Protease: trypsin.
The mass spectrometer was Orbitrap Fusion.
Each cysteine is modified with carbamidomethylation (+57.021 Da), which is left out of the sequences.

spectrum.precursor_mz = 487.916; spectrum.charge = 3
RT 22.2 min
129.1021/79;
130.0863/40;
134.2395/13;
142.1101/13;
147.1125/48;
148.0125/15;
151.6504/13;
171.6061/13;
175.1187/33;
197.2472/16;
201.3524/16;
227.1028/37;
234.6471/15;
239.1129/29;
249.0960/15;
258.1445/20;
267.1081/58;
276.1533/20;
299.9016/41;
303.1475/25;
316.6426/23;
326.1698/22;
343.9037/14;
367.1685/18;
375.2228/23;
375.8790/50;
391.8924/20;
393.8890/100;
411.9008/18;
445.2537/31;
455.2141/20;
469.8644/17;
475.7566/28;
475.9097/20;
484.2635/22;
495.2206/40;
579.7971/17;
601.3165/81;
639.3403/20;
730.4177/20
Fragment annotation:
129.1021 → y1-H2O
130.0863 → y1-NH3
147.1125 → y1
239.1129 → a2
249.0960 → b2-H2O
258.1445 → y2-H2O
267.1081 → b2
276.1533 → y2
316.6426 → b5++
326.1698 → internal PEV
367.1685 → b6++
375.2228 → y3
455.2141 → internal PEVE
484.2635 → y8++
495.2206 → b4
601.3165 → y5
Best match: HEIDHTKPEVEK
Probability correct: 99%
Calculated mass: 1460.7260 Da
Intensity explained: 48%
Bond coverage: 8 of 11
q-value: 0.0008
Neutral mass: 1460.726 Da
Stretches of unproven order: H1-E2, I3-D4, P8-E9